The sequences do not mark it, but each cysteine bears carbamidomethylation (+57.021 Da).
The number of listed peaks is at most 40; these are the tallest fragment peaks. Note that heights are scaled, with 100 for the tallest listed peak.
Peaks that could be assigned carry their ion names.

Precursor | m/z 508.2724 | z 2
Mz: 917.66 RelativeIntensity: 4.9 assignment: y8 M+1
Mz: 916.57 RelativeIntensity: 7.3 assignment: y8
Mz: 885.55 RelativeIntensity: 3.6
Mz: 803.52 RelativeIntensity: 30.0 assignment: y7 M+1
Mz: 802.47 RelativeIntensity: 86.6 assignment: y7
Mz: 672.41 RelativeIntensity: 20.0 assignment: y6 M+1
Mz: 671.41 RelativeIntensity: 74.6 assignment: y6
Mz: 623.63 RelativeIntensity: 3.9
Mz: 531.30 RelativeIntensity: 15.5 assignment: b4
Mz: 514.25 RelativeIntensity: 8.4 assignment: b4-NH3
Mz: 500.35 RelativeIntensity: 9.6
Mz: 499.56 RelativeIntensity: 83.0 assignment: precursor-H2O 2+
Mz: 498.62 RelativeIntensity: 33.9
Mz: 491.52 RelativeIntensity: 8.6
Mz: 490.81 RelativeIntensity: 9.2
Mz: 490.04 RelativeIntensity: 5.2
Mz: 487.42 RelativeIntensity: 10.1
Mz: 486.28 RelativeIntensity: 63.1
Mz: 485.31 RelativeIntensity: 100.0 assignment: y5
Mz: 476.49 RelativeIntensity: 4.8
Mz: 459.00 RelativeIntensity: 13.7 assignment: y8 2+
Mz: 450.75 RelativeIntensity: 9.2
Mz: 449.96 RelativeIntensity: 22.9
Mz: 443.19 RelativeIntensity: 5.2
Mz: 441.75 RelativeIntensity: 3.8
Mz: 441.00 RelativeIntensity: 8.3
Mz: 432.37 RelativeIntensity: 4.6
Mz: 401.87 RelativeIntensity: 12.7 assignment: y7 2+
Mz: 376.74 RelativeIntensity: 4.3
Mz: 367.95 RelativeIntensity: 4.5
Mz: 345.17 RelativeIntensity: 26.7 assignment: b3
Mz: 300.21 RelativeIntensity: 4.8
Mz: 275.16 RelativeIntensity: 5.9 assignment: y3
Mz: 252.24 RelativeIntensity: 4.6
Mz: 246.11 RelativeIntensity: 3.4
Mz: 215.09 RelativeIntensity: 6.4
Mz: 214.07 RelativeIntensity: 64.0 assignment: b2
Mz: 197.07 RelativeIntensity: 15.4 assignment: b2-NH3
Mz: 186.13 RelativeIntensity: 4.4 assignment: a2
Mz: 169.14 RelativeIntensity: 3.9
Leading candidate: VNMWPLGAK (near certain, 99%)
Molecular formula: C47H74N12O11S
Theoretical neutral mass: 1014.5321 Da
Explained intensity: 71%
Cleavages seen: 5 of 8
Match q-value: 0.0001
Protein match: Uncharacterized protein (Tb07.13M20.300, Q57YB5)
Position in protein: 609-617
Protein's organism: Trypanosoma brucei

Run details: Sample origin: Trypanosoma brucei brucei TREU927. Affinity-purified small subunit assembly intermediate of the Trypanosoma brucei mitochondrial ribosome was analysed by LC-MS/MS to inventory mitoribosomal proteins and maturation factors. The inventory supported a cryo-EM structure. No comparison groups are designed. Recorded for this sample: strain: TREU927; material: affinity-purified mitoribosomal small subunit assembly intermediate. Enzyme used for proteolysis: trypsin. Spectrometer: LTQ Orbitrap Elite. The fragment scans are low resolution (about ±0.5 m/z).